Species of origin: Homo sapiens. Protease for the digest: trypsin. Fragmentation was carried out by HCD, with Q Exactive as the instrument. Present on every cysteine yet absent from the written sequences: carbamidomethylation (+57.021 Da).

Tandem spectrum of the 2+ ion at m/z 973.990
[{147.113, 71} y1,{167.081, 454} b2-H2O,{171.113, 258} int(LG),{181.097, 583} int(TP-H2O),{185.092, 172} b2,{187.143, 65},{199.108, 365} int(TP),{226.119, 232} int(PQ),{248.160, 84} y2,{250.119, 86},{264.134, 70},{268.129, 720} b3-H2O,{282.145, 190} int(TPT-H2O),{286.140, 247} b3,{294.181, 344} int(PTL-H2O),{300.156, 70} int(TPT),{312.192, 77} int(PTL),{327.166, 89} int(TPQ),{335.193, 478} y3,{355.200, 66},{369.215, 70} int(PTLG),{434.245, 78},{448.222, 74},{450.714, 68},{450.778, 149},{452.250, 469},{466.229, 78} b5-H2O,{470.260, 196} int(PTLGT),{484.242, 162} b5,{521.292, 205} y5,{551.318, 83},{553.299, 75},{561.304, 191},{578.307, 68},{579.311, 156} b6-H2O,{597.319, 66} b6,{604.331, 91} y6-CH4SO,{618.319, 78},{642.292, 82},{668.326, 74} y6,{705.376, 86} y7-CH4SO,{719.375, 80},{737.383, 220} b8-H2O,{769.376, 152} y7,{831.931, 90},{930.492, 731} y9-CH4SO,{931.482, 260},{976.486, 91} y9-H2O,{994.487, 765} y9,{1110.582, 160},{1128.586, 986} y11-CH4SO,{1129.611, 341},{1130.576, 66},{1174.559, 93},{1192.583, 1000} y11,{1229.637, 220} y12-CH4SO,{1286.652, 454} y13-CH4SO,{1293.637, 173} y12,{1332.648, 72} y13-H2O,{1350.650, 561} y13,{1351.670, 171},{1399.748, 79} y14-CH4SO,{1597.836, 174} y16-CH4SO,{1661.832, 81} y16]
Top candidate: PSTPTLGTPTPQTM[Oxidation]SVSTK (prob. 99%)
Formula: C82H139N21O31S | Backbone bonds with an ion: 13 of 18 | Source protein: Transcription initiation factor TFIID subunit 9 (TAF9, Q16594) | Residues: 157-175